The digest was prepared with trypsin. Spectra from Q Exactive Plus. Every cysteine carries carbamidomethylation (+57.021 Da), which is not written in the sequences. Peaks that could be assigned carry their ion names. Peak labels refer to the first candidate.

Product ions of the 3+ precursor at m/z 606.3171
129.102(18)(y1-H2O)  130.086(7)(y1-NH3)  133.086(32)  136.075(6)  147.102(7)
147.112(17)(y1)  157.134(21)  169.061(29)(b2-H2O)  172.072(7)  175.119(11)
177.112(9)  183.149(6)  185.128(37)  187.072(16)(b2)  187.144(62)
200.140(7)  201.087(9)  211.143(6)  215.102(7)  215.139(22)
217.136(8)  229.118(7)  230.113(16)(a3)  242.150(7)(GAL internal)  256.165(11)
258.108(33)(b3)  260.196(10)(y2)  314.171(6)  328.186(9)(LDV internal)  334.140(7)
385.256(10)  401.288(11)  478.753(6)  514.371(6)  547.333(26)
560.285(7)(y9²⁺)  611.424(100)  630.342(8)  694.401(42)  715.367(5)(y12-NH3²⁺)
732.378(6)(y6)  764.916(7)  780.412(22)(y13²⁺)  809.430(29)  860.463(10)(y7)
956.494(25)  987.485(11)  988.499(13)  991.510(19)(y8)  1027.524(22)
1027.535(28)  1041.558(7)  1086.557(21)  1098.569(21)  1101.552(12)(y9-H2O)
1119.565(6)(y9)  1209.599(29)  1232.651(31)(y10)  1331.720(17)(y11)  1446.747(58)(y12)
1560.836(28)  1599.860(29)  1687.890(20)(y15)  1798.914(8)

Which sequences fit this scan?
{"[+42.0106]-SGALDVLQMKEEDVLK": "99%"}

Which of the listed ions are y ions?
y1, y2, y6, y7, y8, y9, y10, y11, y12, y13 and y15.

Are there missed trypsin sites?
1 missed, following K10.

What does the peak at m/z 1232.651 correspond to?
The ion observed at m/z 1232.651 is y10. It represents the last 10 residues (LQMKEEDVLK), charge 1+.